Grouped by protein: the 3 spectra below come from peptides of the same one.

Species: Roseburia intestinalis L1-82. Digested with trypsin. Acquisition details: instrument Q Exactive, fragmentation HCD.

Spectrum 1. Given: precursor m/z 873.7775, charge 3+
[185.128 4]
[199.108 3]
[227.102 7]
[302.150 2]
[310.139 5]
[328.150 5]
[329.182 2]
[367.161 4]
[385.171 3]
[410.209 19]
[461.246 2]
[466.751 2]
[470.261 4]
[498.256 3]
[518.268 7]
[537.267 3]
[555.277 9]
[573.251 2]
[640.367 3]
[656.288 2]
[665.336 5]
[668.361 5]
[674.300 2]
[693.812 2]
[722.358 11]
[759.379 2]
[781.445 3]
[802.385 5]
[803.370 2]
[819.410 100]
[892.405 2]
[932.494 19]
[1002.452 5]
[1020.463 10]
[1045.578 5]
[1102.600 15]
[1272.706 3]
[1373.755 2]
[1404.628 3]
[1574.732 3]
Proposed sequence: IASDN[Deamidated]ATFAQPETGLGIIPGFGGTQR [90%]
Fragment ions:
m/z 461.246: y4
m/z 518.268: y5 +G
m/z 665.336: y6 +F
m/z 722.358: y7 +G
m/z 819.410: y8 +P
m/z 410.209: y8^2+
m/z 932.494: y9 +I
m/z 466.751: y9^2+
m/z 1045.578: y10 +I
m/z 1102.600: y11 +G
m/z 1272.706: y13 +GL
m/z 1373.755: y14 +T
m/z 185.128: b2 +IA
m/z 573.251: b6
m/z 674.300: b7 +T
m/z 892.405: b9 +FA
m/z 1020.463: b10 +Q
m/z 1404.628: b14
m/z 1574.732: b16 +LG
m/z 802.385: y8-NH3
m/z 656.288: b7-H2O
m/z 1002.452: b10-H2O
m/z 199.108: int. PE-CO
m/z 227.102: int. PE
m/z 302.150: int. PGF
m/z 310.139: int. PET-H2O
m/z 328.150: int. PET
m/z 329.182: int. TGLG
m/z 385.171: int. PETG
m/z 498.256: int. PETGL
m/z 555.277: int. PETGLG

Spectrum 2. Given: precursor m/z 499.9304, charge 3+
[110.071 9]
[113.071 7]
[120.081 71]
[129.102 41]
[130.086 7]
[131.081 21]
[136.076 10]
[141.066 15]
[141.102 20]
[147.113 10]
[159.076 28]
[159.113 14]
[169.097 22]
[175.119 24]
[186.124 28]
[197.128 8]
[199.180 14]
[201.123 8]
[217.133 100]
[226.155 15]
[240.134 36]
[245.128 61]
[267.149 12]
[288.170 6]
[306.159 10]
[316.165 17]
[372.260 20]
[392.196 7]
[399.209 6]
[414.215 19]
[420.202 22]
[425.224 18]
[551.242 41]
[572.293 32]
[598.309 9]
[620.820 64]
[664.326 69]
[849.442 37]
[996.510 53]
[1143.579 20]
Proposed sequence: ASVPFFK[Carbamidomethyl]LMNMR [90%]
Fragment ions:
m/z 175.119: y1 +R
m/z 306.159: y2 +M
m/z 420.202: y3 +N
m/z 551.242: y4 +M
m/z 664.326: y5 +L
m/z 849.442: y6 +K[Carbamidomethyl]
m/z 425.224: y6^2+
m/z 996.510: y7 +F
m/z 1143.579: y8 +F
m/z 572.293: y8^2+
m/z 620.820: y9^2+ +P
m/z 414.215: y9^3+
m/z 159.076: b2 +AS
m/z 141.066: b2-H2O
m/z 240.134: b3-H2O
m/z 131.081: a2
m/z 197.128: int. VP
m/z 217.133: int. PF-CO
m/z 245.128: int. PF
m/z 392.196: int. PFF
m/z 120.081: immonium F

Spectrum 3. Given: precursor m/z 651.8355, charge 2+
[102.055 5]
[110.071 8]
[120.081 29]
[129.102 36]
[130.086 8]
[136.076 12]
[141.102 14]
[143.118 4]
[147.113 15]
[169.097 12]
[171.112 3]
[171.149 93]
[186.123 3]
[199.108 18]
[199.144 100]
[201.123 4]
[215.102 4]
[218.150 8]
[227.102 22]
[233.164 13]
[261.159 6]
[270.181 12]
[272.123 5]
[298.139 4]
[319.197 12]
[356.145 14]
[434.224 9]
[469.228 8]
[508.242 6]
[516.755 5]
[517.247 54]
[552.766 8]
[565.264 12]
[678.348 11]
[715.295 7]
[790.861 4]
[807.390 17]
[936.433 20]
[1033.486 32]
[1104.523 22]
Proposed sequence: VVAPEELMN[Deamidated]TAK [99%]
Fragment ions:
m/z 147.113: y1 +K
m/z 218.150: y2 +A
m/z 319.197: y3 +T
m/z 434.224: y4 +N[Deamidated]
m/z 565.264: y5 +M
m/z 678.348: y6 +L
m/z 807.390: y7 +E
m/z 936.433: y8 +E
m/z 1033.486: y9 +P
m/z 517.247: y9^2+
m/z 1104.523: y10 +A
m/z 552.766: y10^2+
m/z 199.144: b2 +VV
m/z 270.181: b3 +A
m/z 129.102: y1-H2O
m/z 130.086: y1-NH3
m/z 201.123: y2-NH3
m/z 508.242: y9-H2O^2+
m/z 171.149: a2
m/z 141.102: int. AP-CO
m/z 143.118: int. VA-CO
m/z 169.097: int. AP
m/z 171.112: int. VA
m/z 199.108: int. PE-CO
m/z 227.102: int. PE
m/z 298.139: int. APE
m/z 356.145: int. PEE
m/z 469.228: int. PEEL
m/z 715.295: int. PEELMN[Deamidated]
m/z 102.055: immonium E

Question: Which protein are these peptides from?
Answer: short-chain-enoyl-CoA hydratase (crt, C7G753).

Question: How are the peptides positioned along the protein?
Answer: ASVPFFKLMNMR (93-104), IASDNATFAQPETGLGIIPGFGGTQR (130-155), VVAPEELMNTAK (189-200).

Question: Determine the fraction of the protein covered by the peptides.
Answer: They cover 50 of 267 residues (19%).